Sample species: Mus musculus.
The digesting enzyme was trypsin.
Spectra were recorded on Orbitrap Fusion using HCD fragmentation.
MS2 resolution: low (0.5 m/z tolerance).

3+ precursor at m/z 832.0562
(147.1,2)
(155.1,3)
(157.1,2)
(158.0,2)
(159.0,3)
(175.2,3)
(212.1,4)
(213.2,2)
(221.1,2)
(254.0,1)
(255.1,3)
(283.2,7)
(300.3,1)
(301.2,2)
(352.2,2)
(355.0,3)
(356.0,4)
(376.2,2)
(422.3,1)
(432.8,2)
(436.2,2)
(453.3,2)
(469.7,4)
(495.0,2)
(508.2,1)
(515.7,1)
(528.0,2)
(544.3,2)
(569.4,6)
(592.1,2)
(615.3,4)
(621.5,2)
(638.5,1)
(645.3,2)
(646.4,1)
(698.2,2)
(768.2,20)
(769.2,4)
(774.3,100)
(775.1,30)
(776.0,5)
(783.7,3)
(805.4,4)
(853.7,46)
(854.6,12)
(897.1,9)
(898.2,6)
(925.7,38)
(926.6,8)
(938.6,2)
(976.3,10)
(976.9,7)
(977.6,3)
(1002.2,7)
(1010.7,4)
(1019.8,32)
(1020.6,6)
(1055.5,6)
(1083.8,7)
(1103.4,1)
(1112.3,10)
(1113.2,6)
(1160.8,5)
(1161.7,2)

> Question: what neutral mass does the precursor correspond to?
2493.147 Da = 3 × (m/z − 1.00728).

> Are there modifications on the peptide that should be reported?
None to report.

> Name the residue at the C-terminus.
That is arginine (R).

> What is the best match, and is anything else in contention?
SSPGGASTGSPGPGSQEDVGGRAPPER, probability 0.99

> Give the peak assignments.
147.1: a2 | 301.2: a4 | 569.4: y5 | 645.3: b8 | 768.2: y25-H2O^3 or y15-NH3^2 | 774.3: y25^3 | 853.7: y17^2 | 897.1: y18^2 | 925.7: y19^2 | 938.6: y9 | 976.3: y20^2 | 1019.8: y21^2 | 1083.8: y23^2 | 1112.3: y24^2